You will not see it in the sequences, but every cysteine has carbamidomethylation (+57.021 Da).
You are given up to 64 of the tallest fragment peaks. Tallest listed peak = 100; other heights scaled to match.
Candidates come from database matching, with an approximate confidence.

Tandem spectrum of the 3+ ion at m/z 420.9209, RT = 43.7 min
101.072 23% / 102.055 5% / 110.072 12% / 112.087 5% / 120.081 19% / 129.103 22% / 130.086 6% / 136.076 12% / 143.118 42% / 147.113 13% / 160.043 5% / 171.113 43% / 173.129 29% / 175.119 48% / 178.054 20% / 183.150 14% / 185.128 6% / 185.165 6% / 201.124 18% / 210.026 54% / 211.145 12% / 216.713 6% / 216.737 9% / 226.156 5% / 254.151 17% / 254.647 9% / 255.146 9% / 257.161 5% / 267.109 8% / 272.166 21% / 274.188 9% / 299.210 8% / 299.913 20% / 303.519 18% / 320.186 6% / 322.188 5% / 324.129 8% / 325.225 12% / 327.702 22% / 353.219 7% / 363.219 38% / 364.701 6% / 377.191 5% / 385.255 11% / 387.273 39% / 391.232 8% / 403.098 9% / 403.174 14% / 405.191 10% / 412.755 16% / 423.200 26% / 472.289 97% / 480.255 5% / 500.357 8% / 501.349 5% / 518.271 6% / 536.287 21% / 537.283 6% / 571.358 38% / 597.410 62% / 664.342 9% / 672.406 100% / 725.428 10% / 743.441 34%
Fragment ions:
* 597.410 = y(5)
* 175.119 = y(1)
* 387.273 = y(3)
* 423.200 = b(4)
* 101.072 = Q immonium
* 536.287 = b(5)
* 110.072 = H immonium
* 405.191 = b(4)-H2O
* 274.188 = y(2)
* 664.342 = b(6)
* 267.109 = b(2)
* 500.357 = y(4)
* 324.129 = b(3)
* 299.210 = y(5) 2+
* 518.271 = b(5)-H2O
* 102.055 = a(1)
* 112.087 = R-NH3 immonium
* 257.161 = y(2)-NH3
Best candidate: EHGVIQPIIVR
Match confidence: confident
Mods: none; Elemental formula: C57H97N17O15; Calculated monoisotopic mass: 1259.7350 Da; Mass error: +4.6 ppm; Backbone bonds with an ion: 9 of 10; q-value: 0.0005; Protein match: ParB/RepB/Spo0J family partition protein (KB449_31335, A0ABT6TU84); Location: 57-67; Neutral mass: 1259.741 Da; Order not shown by the fragments: E1-H2

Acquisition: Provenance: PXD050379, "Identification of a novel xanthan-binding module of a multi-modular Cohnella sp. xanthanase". Species sampled: Cohnella sp. Sample details: strain: 56 VKM B-36720; genome: JAZDQE000000000; material: culture supernatant (secretome); extract: in-gel tryptic digest. Digestion: trypsin. Setup: Q Exactive HF, HCD.